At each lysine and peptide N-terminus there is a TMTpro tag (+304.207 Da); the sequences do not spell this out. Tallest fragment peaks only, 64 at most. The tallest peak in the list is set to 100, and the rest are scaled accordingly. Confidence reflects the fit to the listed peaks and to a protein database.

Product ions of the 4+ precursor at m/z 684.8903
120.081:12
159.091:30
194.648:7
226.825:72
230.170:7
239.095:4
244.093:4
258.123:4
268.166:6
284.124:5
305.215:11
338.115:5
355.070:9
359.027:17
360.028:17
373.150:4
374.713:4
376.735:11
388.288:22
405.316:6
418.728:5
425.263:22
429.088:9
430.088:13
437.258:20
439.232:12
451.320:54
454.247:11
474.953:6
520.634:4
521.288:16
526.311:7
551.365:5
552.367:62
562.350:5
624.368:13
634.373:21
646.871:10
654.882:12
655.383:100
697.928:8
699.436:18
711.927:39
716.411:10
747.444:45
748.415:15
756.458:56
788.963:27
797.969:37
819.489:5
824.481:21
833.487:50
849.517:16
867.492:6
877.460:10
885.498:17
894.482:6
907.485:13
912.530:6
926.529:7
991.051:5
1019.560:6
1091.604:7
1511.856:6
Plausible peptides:
  SELNEKLATAWEGFTK: confident, 99%
Modified residues: only the fixed ones; Chemical formula: C106[13C]21H201N23[15N]6O36; Share of listed intensity explained: 63%; Backbone bonds with an ion: 14 of 15; Order not shown by the fragments: S1-E2
Fragment annotation: 120.081 -> Imm-F; 159.091 -> Imm-W; 244.093 -> int NE; 258.123 -> int AW; 305.215 -> intact tag; 373.150 -> int WEG; 451.320 -> y1; 521.288 -> b2; 552.367 -> y2; 562.350 -> int EK; 634.373 -> b3; 646.871 -> b6-NH3++; 655.383 -> b6++; 699.436 -> y3; 711.927 -> b7++; 747.444 -> b8++; 748.415 -> b4; 756.458 -> y4; 788.963 -> b9-H2O++; 797.969 -> b9++; 824.481 -> b10-H2O++; 833.487 -> b10++; 867.492 -> y5-H2O; 877.460 -> b5; 885.498 -> y5; 926.529 -> b11++; 991.051 -> b12++; 1019.560 -> b13++

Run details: Digestion of the proteins employed trypsin. Run on Orbitrap Fusion Lumos.